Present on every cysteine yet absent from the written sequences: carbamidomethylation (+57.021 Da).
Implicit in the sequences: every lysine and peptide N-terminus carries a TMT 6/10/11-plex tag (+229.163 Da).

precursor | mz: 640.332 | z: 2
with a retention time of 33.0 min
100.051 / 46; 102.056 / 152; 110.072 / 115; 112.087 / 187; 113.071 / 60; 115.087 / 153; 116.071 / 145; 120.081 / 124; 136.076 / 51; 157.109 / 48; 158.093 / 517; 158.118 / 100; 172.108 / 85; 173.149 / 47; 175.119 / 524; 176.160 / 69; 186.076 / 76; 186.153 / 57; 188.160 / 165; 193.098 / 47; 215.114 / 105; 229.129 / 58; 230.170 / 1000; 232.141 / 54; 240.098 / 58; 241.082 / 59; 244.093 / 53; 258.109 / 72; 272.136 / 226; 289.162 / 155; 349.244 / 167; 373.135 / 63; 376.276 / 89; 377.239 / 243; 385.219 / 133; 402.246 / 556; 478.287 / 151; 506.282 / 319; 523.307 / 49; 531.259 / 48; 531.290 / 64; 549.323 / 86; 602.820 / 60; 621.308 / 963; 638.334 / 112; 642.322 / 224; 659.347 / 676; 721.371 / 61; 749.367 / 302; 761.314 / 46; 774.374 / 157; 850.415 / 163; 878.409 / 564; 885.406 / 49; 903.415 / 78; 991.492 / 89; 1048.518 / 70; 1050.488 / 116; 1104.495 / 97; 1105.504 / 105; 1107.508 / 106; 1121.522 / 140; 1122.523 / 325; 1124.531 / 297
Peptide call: FEDQELGGR 90%
Chemical formula: C52[13C]4H87N14[15N]O19 | Calculated monoisotopic mass: 1278.6407 Da | Backbone bonds with an ion: 8 of 8 | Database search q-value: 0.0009 | Protein: Tyrosine-protein kinase BAZ1B (Baz1b, Q9Z277) | Location: 581-589 | Precursor neutral mass: 1278.649 Da
Peak identities: 102.056 -> Imm-E; 112.087 -> Imm-R-NH3; 120.081 -> Imm-F; 157.109 -> y1-H2O; 158.093 -> y1-NH3; 175.119 -> y1; 215.114 -> y2-NH3; 230.170 -> tag ion; 232.141 -> y2; 240.098 -> internal-QE-H2O; 244.093 -> internal-DQ; 258.109 -> internal-QE; 272.136 -> y3-NH3; 289.162 -> y3; 349.244 -> a1; 373.135 -> internal-EDQ; 377.239 -> b1; 385.219 -> y4-NH3; 402.246 -> y4; 478.287 -> a2; 506.282 -> b2; 531.290 -> y5; 621.308 -> b3; 642.322 -> y6-NH3; 659.347 -> y6; 721.371 -> a4; 749.367 -> b4; 774.374 -> y7; 850.415 -> a5; 878.409 -> b5; 885.406 -> y8-H2O; 903.415 -> y8; 991.492 -> b6; 1048.518 -> b7

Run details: Species of origin: Mus musculus. Sample details: strain: C57BL/6 background; material: tibialis anterior muscle; health: mixed: healthy and Duchenne muscular dystrophy models; time: 80 weeks of age; multiplexed genotypes: wild type, mdx, mdx52 (3 mice each); fraction: IEF fraction 22. Proteolysis: trypsin. Data were collected with HCD fragmentation on Q Exactive.